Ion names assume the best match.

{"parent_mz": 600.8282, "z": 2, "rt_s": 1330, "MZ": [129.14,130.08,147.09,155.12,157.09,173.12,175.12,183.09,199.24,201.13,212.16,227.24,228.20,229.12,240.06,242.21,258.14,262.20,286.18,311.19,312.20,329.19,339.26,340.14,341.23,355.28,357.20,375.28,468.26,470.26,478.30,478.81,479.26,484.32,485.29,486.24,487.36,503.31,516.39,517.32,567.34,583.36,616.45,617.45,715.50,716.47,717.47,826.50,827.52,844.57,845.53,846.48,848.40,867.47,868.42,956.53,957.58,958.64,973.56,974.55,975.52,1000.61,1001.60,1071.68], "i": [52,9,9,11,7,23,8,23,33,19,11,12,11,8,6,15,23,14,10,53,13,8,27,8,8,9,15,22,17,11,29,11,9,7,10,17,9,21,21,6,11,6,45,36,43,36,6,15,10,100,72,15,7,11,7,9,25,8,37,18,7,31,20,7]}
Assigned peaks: 147.09 (y1); 262.20 (y2); 375.28 (y3); 503.31 (y4); 616.45 (y5); 715.50 (y6); 844.57 (y7); 1000.61 (y9); 1071.68 (y10); 201.13 (b2); 258.14 (b3); 357.20 (b4); 486.24 (b5); 826.50 (b8); 129.14 (y1-H2O); 485.29 (y4-H2O); 183.09 (b2-H2O); 240.06 (b3-H2O); 339.26 (b4-H2O); 468.26 (b5-H2O); 567.34 (b6-H2O); 173.12 (a2); 329.19 (a4); 1001.60 (y9+i)
Leading candidate: EAGVEVIQLDK
P(correct): 0.99
Elemental formula: C52H89N13O19 | Calculated monoisotopic mass: 1199.6398 Da | Mass error: +1.7 ppm | Backbone bonds with an ion: 10 of 10 | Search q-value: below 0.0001 | Source protein: CMP/dCMP deaminase zinc-binding (Nmar_0947, A9A2D2) | Protein positions: 173-183 | Observed mass: 1199.642 Da

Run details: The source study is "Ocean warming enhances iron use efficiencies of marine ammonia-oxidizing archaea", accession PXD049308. Sample from Nitrosopumilus maritimus SCM1. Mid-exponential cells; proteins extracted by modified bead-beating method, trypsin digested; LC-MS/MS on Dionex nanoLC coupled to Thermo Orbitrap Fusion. Sample conditions: strain: SCM1; material: whole cells; medium: trace metal clean medium with 1 mM ammonia. Enzyme used for proteolysis: trypsin. Instrument: Orbitrap Fusion. Fragments were measured at unit resolution, so match them within 0.5 m/z.